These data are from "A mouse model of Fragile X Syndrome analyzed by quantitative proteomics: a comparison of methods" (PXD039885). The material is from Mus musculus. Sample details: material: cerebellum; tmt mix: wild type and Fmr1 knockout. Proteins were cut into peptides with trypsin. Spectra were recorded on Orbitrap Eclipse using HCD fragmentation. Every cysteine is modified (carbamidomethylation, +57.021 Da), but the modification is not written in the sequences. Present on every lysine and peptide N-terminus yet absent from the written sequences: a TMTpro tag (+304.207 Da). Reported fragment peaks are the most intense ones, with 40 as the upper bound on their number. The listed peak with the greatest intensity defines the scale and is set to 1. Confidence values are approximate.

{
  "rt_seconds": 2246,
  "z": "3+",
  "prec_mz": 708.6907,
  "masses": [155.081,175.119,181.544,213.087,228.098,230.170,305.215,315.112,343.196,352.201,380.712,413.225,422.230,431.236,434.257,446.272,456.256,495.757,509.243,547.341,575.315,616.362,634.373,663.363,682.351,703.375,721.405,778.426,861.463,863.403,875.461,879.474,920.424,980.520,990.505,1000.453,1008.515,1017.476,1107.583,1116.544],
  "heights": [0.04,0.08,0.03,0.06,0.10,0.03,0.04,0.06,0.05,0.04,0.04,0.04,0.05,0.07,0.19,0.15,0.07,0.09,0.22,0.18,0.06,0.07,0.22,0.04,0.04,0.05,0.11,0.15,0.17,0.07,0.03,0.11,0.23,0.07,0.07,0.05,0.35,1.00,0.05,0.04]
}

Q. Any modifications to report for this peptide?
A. No.

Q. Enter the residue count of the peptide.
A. 17 amino acid residues.

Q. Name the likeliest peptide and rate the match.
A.
1. ELSSGTEVPGCQEGLTR (prob. 99%)

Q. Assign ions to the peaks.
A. internal-PG at 155.081; y1+ at 175.119; whole tag at 305.215; internal-PGC at 315.112; b1+ at 434.257; y4+ at 446.272; y9++ at 509.243; b2+ at 547.341; y5+ at 575.315; b3-H2O+ at 616.362; b3+ at 634.373; y6+ at 703.375; b4+ at 721.405; b5+ at 778.426; b6-H2O+ at 861.463; y7+ at 863.403; b6+ at 879.474; y8+ at 920.424; a7+ at 980.520; b7-H2O+ at 990.505; y9-NH3+ at 1000.453; b7+ at 1008.515; y9+ at 1017.476; b8+ at 1107.583; y10+ at 1116.544